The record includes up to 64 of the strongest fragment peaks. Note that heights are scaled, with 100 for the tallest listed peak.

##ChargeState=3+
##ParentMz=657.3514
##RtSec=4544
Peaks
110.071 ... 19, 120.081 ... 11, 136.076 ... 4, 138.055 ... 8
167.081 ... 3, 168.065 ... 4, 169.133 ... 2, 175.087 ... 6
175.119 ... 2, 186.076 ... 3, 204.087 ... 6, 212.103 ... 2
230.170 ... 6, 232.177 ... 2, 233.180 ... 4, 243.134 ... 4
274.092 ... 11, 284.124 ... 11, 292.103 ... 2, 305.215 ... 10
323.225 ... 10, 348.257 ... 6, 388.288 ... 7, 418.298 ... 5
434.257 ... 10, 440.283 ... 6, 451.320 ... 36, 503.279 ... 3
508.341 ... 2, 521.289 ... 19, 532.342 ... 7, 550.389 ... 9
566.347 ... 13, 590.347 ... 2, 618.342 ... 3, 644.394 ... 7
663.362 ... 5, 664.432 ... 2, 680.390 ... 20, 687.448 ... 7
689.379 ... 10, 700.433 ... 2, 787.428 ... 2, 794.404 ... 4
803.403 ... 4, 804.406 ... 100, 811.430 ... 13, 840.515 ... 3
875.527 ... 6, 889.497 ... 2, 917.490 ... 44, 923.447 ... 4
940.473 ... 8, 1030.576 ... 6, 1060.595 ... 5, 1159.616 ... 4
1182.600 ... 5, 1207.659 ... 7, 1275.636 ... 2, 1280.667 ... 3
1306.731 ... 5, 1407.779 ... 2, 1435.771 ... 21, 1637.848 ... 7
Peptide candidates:
1) (tmtpro)-ESPADLLEMNDK(tmtpro) | very high
Intensity explained: 58% | Bond coverage: 11 of 11 | Protein's organism: Rattus norvegicus | Precursor neutral mass: 1969.032 Da | Residues whose order the peaks leave open: none
Interpreted peaks:
mz,ion
451.320,y1 +K(tmtpro)
566.347,y2 +D
680.390,y3 +N
811.430,y4 +M
940.473,y5 +E
434.257,b1 +(tmtpro)-E
521.289,b2 +S
618.342,b3 +P
689.379,b4 +A
804.406,b5 +D
917.490,b6 +L
1030.576,b7 +L
1159.616,b8 +E
663.362,y3-NH3
794.404,y4-NH3
923.447,y5-NH3
503.279,b2-H2O
590.347,a3
889.497,a6
243.134,int. LE
284.124,int. PAD
305.215,whole tag

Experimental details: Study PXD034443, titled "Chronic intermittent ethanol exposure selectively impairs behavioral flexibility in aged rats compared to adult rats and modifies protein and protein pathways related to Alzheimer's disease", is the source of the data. Source organism: Rattus norvegicus. Proteins were subjected to digestion with trypsin. The instrument used was Q Exactive HF.